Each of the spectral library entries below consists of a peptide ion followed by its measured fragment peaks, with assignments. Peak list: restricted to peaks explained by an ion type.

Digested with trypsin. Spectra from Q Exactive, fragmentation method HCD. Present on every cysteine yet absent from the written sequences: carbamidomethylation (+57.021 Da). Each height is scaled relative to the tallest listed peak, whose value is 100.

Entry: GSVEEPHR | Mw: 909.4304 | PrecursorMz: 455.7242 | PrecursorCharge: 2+
m/z                relative abundance assignment
--------------------------------------------------------
766.381            20                 y6
667.314            89                 y5
649.308            19                 y5-H2O
538.273            47                 y4
520.260            10                 y4-H2O
409.230            100                y3
392.203            10                 y3-NH3
325.154            12                 y5-H2O(2+)
312.176            8                  y2
235.118            9                  int(PH)
229.117            16                 int(VE)
226.118            36                 b3-H2O
201.124            17                 int(VE-CO)
175.119            76                 y1
158.092            13                 y1-NH3
145.060            11                 b2
117.066            10                 a2
112.087            9                  imm. R-NH3
110.071            32                 imm. H
END
Chance of being right: 0.99

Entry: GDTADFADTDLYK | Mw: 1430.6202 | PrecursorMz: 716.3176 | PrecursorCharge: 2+
m/z                relative abundance assignment
--------------------------------------------------------
1158.516           38                 y10
1087.485           77                 y9
972.470            71                 y8
825.400            78                 y7
754.355            53                 y6
639.333            54                 y5
423.259            32                 y3
330.167            30                 int(TDL)
327.130            35                 b4-H2O
310.176            61                 y2
288.119            42                 int(DTA)
274.102            81                 b3
256.092            100                b3-H2O
229.117            29                 int(DL)
217.081            41                 int(DT)
173.093            41                 int(TA)
173.056            36                 b2
147.113            78                 y1
145.097            44                 int(TA-CO)
136.076            61                 imm. Y
130.087            36                 y1-NH3
129.102            71                 y1-H2O
120.081            98                 imm. F
END
Chance of being right: 0.99

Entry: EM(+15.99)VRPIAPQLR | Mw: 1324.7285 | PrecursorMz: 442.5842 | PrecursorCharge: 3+
m/z                relative abundance assignment
--------------------------------------------------------
794.483            12                 y7
724.383            17                 b6-H2O
584.349            23                 y5
525.330            22                 y9(2+)
514.243            39                 b4-H2O
513.314            100                y4
496.288            10                 y4-NH3
475.793            13                 y8(2+)
416.260            21                 y3
288.202            15                 y2
259.074            23                 b2-H2O
257.626            24                 b4-H2O(2+)
257.160            42                 y4(2+)
226.118            17                 int(PQ)
175.119            50                 y1
158.092            11                 y1-NH3
112.087            10                 imm. R-NH3
END
Chance of being right: 0.99

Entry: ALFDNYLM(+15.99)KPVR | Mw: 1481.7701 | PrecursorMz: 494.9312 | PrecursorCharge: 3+
m/z                relative abundance assignment
--------------------------------------------------------
858.516            5                  y7-CH4SO
759.456            12                 y6
695.454            13                 y6-CH4SO
649.825            5                  y10(2+)
646.369            11                 y5
617.828            7                  y10-CH4SO(2+)
582.371            16                 y5-CH4SO
576.301            6                  y9(2+)
544.297            7                  y9-CH4SO(2+)
518.781            7                  y8(2+)
499.334            10                 y4
486.783            5                  y8-CH4SO(2+)
377.144            11                 int(FDN)
371.240            19                 y3
263.100            10                 int(FD)
235.108            7                  int(FD-CO)
230.077            8                  int(DN)
185.128            13                 b2
175.119            21                 y1
157.133            62                 a2
136.075            19                 imm. Y
120.081            100                imm. F
END
Chance of being right: 0.99

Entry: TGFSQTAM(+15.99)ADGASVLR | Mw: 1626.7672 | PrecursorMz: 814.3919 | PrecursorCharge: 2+
m/z                relative abundance assignment
--------------------------------------------------------
1322.624           11                 y13
1235.608           8                  y12
1218.573           6                  y12-NH3
1107.544           43                 y11
1043.547           49                 y11-CH4SO
1006.497           39                 y10
942.500            51                 y10-CH4SO
935.463            36                 y9
871.464            30                 y9-CH4SO
788.425            52                 y8
717.386            34                 y7
609.801            7                  y12-H2O(2+) isotope
609.304            6                  y12-H2O(2+)
602.360            68                 y6
545.339            5                  y5
521.237            7                  b5
503.224            8                  b5-H2O
474.302            19                 y4
393.175            12                 b4
375.167            12                 b4-H2O
317.147            6                  int(SQT)
306.144            31                 b3
299.135            12                 int(SQT-H2O)
292.129            6                  int(GFS)
288.202            16                 y2
235.108            13                 int(FS)
230.112            7                  int(QT)
216.098            17                 int(SQ)
175.119            23                 y1
159.077            14                 b2
120.081            100                imm. F
END
Chance of being right: 0.99

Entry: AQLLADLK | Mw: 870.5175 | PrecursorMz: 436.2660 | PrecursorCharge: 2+
m/z                relative abundance assignment
--------------------------------------------------------
559.350            56                 y5
446.265            52                 y4
413.239            24                 int(LLAD)
375.223            16                 y3
300.155            28                 int(LAD)
260.196            56                 y2
200.103            65                 b2
183.076            47                 b2-NH3
147.113            51                 y1
130.086            32                 y1-NH3
129.102            100                y1-H2O
END
Chance of being right: 0.99